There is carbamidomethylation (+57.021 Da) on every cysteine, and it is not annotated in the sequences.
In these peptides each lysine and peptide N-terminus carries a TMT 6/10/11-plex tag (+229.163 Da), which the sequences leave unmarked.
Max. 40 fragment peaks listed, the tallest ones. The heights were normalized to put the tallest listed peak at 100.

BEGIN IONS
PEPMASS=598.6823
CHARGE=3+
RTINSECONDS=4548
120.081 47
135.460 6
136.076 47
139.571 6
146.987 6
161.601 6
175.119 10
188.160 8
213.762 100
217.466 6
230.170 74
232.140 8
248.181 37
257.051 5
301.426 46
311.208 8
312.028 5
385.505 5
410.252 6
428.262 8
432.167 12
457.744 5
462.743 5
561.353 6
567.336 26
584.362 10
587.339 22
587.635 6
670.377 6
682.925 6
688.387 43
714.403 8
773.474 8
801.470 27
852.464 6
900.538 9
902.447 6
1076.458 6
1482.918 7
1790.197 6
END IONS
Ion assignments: 175.119 = y1+ +R | 232.140 = y2+ +G | 584.362 = y5+ +PVR | 587.339 = b3+ +PPY | 688.387 = b4+ +T | 801.470 = b5+ +I | 900.538 = b6+ +V | 567.336 = y5-NH3+ | 714.403 = y6-NH3+ | 670.377 = b4-H2O+ | 773.474 = a5+ | 410.252 = PVRG internal | 120.081 = immonium F | 136.076 = immonium Y | 230.170 = tag ion
Sequence: PPYTIVYFPVRGR (confidence 99%)
Elemental formula: C84[13C]4H133N20[15N]O19
Calculated monoisotopic mass: 1793.0191 Da
Error: +3.3 ppm
Bonds covered: 7 of 12
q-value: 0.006
Measured neutral mass: 1793.025 Da
Order not shown by the fragments: P1-Y3, Y7-F8, P9-R11

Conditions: The material is from Mus musculus. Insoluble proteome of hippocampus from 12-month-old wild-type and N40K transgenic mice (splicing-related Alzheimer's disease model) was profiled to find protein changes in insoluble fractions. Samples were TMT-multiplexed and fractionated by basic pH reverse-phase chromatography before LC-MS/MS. Sample details: run type: fraction series; material: hippocampus; time: 12 months of age; extract: RIPA-insoluble fraction (8 M urea, 2% SDS); tmt mix: wild type and N40K transgenic; fraction: 32. The protein sample was treated with trypsin for digestion. Instrument: Q Exactive HF, HCD.